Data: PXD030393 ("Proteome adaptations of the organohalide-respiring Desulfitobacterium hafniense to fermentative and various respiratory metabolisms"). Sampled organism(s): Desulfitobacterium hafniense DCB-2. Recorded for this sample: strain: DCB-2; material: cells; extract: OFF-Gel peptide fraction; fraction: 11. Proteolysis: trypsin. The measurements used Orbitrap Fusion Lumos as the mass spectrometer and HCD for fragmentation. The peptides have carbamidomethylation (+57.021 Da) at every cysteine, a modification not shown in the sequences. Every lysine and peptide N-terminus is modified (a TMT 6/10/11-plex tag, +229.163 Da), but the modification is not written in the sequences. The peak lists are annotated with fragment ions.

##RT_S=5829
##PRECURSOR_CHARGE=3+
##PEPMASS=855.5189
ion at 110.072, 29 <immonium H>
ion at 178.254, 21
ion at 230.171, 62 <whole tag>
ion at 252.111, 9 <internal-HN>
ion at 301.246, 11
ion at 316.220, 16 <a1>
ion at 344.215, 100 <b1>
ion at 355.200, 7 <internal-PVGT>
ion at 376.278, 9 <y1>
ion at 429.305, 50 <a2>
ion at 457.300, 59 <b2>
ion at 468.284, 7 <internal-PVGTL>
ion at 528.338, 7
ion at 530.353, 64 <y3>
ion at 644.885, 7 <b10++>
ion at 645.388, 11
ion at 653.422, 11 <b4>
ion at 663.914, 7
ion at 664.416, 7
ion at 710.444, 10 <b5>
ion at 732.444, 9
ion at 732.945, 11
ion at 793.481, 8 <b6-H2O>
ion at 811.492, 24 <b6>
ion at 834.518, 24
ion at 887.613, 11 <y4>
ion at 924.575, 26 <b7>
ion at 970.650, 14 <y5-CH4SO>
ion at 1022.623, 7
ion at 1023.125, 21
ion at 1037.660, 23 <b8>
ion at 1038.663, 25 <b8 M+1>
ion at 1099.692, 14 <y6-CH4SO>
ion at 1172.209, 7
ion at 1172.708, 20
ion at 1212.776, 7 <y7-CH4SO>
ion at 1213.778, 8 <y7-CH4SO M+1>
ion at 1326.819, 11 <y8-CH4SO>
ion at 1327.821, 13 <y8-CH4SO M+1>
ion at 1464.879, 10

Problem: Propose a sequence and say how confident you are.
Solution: NIPVGTLLHNIEM[Oxidation]KPGK
Confidence: 99%

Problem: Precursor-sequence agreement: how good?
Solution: From the calculated m/z, 855.5116, an error of +8.6 ppm follows.

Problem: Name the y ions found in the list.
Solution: y1, y3 and y4.

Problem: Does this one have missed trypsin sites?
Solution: No.